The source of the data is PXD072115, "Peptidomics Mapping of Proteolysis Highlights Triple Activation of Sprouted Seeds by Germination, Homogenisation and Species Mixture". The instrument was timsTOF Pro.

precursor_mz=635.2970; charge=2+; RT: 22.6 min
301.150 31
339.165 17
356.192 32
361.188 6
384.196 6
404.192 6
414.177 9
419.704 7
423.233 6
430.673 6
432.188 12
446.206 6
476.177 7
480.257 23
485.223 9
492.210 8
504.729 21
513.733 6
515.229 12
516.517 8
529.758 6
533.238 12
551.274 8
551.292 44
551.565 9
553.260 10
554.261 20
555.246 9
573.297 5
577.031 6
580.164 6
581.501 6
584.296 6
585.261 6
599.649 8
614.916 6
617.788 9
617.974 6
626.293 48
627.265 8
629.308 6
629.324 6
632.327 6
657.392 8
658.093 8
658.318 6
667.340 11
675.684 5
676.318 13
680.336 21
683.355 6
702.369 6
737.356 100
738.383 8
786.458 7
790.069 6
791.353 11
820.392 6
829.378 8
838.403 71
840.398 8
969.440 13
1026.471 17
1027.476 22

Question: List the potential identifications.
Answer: SGVGMTGEAGRTF
Certainty: 99%

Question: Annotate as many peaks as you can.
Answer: b4 at 301.150; a5 at 404.192; b5-H2O at 414.177; y8^2 at 419.704; y3 at 423.233; b5 at 432.188; y4 at 480.257; y9^2 at 485.223; y10-H2O^2 at 504.729; y10^2 at 513.733; b6-H2O at 515.229; b6 at 533.238; y5 at 551.292; y11-H2O^2 at 554.261; prec-H2O^2 at 626.293; y6 at 680.336; y7 at 737.356; y8-H2O at 820.392; y8 at 838.403; y9 at 969.440; y10 at 1026.471

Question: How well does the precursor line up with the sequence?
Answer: The theoretical value, m/z 635.2982, yields a relative error of -2.0 ppm.